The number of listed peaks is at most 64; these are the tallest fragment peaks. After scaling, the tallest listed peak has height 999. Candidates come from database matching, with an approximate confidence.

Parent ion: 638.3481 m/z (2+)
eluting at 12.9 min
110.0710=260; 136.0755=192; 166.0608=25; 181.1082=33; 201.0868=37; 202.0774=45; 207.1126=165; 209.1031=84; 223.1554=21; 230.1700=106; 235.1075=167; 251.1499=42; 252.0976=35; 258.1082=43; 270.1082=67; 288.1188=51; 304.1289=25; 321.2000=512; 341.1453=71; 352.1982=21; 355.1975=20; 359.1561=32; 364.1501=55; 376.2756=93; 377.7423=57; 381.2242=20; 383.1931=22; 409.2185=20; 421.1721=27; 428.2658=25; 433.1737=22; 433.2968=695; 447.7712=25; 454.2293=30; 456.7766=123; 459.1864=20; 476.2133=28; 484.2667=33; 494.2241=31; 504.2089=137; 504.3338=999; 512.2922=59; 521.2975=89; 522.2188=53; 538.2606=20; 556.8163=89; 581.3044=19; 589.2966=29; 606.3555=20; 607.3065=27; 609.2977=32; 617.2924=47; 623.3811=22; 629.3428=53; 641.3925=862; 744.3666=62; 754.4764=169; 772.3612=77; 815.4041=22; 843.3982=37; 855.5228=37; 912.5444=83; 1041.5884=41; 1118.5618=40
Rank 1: YAEGTIHAGK(+229.16)
Chance of being right: 99%
Modified residues: a TMT 6/10/11-plex tag on K10
Chemical formula: C54[13C]4H91N14[15N]O17
Theoretical neutral mass: 1274.6822 Da
Precursor error: -0.4 ppm
Observed mass: 1274.682 Da
Stretches of unproven order: none
Peaks accounted for: immonium H 110.0710, immonium Y 136.0755, int(HA-CO) 181.1082, int(AE) 201.0868, a2 207.1126, int(HA) 209.1031, int(IH-CO) 223.1554, tag ion 230.1700, b2 235.1075, int(IH) 251.1499, int(AEG) 258.1082, int(EGT-H2O) 270.1082, int(EGT) 288.1188, int(TIH) 352.1982, int(AEGT) 359.1561, b3 364.1501, y1 376.2756, y5++ 377.7423, int(GTIH) 409.2185, b4 421.1721, y6++ 428.2658, y2 433.2968, y7-H2O++ 447.7712, y7++ 456.7766, a5 494.2241, b5-H2O 504.2089, y3 504.3338, y8-H2O++ 512.2922, y8++ 521.2975, b5 522.2188, y9++ 556.8163, b6-H2O 617.2924, y4-H2O 623.3811, p-H2O++ 629.3428, y4 641.3925, a7 744.3666, y5 754.4764, b7 772.3612, a8 815.4041, b8 843.3982, y6 855.5228, y7 912.5444, y8 1041.5884

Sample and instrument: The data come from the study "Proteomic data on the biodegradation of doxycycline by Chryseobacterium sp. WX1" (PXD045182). The sample was taken from Chryseobacterium sp. P567. Sample conditions: strain: WX1; material: cells; time: 24 h; medium: doxycycline degradation medium. The peptides result from digestion with trypsin. Which instrument and fragmentation? Orbitrap Exploris 480 and HCD.